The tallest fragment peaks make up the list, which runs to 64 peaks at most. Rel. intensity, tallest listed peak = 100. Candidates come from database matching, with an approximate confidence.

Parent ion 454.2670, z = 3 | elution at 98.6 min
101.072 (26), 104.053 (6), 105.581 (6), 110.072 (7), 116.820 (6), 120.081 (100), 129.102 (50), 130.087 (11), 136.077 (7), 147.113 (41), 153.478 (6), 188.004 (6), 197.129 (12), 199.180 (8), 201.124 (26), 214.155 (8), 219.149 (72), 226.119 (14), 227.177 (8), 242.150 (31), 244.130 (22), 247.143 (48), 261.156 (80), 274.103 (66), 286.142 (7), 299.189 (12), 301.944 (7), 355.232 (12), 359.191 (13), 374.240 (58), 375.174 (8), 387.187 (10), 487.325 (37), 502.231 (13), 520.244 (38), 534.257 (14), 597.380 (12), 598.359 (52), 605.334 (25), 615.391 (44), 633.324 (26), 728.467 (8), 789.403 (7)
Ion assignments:
147.11 → y1
261.16 → y2
374.24 → y3
487.33 → y4
728.47 → y6
247.14 → b2
520.24 → b5
633.32 → b6
129.10 → y1-H2O
130.09 → y1-NH3
244.13 → y2-NH3
598.36 → y5-NH3
502.23 → b5-H2O
219.15 → a2
605.33 → a6
199.18 → II-CO internal
201.12 → VT internal
214.16 → IQ-CO internal
227.18 → II internal
242.15 → IQ internal
274.10 → TGD internal
286.14 → GDI internal
355.23 → IIQ internal
387.19 → TGDI internal
101.07 → immonium Q
120.08 → immonium F
Peptide call: FVTGDIIQIINK
Match confidence: 99%
PTMs: none
Molecular formula: C63H105N15O18
Theoretical neutral mass: 1359.7762 Da
Mass error: +2.2 ppm
Intensity explained: 83%
Backbone bonds with an ion: 7 of 11
Protein: 55 kDa erythrocyte membrane protein (Mpp1, P70290)
Position in protein: 186-197
Protein's organism: Mus musculus
Neutral mass: 1359.779 Da
Order not shown by the fragments: F1-V2, T3-D5, I7-Q8

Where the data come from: Material from Mus musculus was analysed. Experimental condition: strain: C57BL/10J; extract: SDS lysate, MED FASP LysC and trypsin digest. Protease: trypsin. Tandem mass spectra were obtained on Q Exactive HF by means of HCD fragmentation.